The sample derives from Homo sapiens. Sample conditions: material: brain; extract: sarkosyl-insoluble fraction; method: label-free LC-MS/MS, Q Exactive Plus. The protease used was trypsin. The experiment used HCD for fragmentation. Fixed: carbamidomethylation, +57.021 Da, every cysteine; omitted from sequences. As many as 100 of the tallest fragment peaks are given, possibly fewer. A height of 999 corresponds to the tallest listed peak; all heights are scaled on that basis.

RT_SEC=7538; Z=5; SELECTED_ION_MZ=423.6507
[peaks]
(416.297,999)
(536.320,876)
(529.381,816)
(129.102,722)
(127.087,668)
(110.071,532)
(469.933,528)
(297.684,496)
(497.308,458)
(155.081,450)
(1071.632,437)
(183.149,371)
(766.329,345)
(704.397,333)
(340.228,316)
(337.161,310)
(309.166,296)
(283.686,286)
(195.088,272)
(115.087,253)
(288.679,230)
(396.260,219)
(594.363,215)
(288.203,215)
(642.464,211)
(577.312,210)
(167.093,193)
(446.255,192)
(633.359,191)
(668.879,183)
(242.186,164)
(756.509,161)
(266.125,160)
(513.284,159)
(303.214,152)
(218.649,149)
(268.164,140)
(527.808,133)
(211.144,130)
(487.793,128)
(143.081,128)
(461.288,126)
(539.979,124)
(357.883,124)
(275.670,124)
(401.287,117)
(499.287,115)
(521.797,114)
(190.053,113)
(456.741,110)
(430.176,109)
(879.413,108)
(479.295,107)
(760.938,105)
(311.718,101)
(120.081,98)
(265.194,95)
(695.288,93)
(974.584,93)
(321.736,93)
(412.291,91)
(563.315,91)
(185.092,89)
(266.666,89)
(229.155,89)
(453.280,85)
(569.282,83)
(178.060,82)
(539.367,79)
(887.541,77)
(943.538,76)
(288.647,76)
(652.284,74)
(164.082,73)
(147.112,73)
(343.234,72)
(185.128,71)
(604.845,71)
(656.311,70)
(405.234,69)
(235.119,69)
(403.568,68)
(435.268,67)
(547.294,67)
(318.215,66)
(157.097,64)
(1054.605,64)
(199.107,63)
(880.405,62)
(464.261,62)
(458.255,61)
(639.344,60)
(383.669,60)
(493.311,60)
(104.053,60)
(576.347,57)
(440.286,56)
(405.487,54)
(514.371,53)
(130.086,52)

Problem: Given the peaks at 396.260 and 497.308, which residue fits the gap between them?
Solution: Subtraction gives 101.048, which matches the residue mass of threonine (T) (101.048).

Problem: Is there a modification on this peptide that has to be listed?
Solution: No modifications to list.

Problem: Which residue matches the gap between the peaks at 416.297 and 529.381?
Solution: That is a gap of 113.084, so it matches leucine or isoleucine (L/I) (residue mass 113.084).

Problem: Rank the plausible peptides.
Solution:
1) GPLKTPIAAGHPSMNLLLRK | confident, 99%

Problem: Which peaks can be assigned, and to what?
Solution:
imm. M: 104.053
imm. H: 110.071
internal AA-CO: 115.087
a2: 127.087
y1-H2O: 129.102
y1-NH3: 130.086
internal AA: 143.081
y1: 147.112
b2: 155.081
internal PS-CO: 157.097
internal GH-CO: 167.093
internal PL-CO: 183.149
internal PS: 185.092
internal IA: 185.128
internal GH: 195.088
internal TP: 199.107
internal PL: 211.144
internal HP: 235.119
internal LK: 242.186
y4²⁺: 265.194
internal AGH: 266.125
b3: 268.164
b6-H2O²⁺: 288.679
b6²⁺: 297.684
y2: 303.214
y5²⁺: 321.736
internal AAGH: 337.161
internal LKT: 343.234
y9³⁺: 357.883
b4: 396.260
y10³⁺: 403.568
y3: 416.297
internal PSMN: 430.176
internal PLKT: 440.286
y12³⁺: 446.255
y13³⁺: 469.933
b5-H2O: 479.295
y8²⁺: 487.793
b5: 497.308
y9-NH3²⁺: 527.808
y4: 529.381
y9²⁺: 536.320
y15³⁺: 539.979
internal PIAAGH: 547.294
b6-H2O: 576.347
b6: 594.363
y10²⁺: 604.845
y11²⁺: 633.359
y5: 642.464
y12²⁺: 668.879
y13²⁺: 704.397
y6: 756.509
y14²⁺: 760.938
y7: 887.541
y8: 974.584
y9-NH3: 1054.605
y9: 1071.632